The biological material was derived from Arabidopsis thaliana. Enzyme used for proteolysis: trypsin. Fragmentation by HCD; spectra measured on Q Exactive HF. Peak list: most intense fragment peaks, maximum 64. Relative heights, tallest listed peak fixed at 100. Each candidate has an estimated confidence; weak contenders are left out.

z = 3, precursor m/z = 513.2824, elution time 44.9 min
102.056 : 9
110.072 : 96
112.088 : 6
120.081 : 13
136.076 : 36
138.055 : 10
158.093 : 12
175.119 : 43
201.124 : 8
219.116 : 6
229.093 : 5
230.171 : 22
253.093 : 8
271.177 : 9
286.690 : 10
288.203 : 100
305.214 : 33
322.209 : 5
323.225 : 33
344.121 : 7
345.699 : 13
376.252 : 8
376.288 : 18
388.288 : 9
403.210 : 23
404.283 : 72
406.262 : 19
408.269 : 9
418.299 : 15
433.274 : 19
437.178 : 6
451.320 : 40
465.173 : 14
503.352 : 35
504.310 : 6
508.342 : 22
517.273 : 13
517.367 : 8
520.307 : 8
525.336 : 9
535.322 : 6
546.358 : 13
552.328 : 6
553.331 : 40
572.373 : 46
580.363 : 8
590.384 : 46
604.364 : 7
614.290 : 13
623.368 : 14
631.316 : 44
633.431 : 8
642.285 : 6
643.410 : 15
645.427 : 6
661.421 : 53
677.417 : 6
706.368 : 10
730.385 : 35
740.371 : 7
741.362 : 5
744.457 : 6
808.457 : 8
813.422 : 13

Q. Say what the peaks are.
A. 288.203 y2 | 404.283 b1 | 661.421 b4 | 590.384 b3 | 572.373 b3-H2O | 631.316 y5 | 175.119 y1 | 503.352 b2 | 730.385 y6 | 305.214 tag ion | 376.288 a1 | 643.410 b4-H2O | 813.422 y7-CH4SO | 614.290 y5-NH3 | 517.273 y4 | 158.093 y1-NH3 | 271.177 y2-NH3 | 808.457 b5 | 344.121 internal NND | 744.457 b5-CH4SO | 112.088 immonium R-NH3 | 229.093 internal NN

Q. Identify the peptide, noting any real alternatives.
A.
* (+304.21)-VVSAM(+15.99)VNNDLR (0.99)

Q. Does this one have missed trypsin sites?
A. None were missed.

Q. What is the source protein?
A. Protein transport protein SEC31 homolog B (SEC31B, Q8L611), residues 623 to 633; it is shared, with other genes numbering 2.

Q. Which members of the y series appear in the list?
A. y1, y2, y4, y5 and y6.

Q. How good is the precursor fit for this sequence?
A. Using the theoretical m/z of 513.2824, one obtains an error of -0.1 ppm.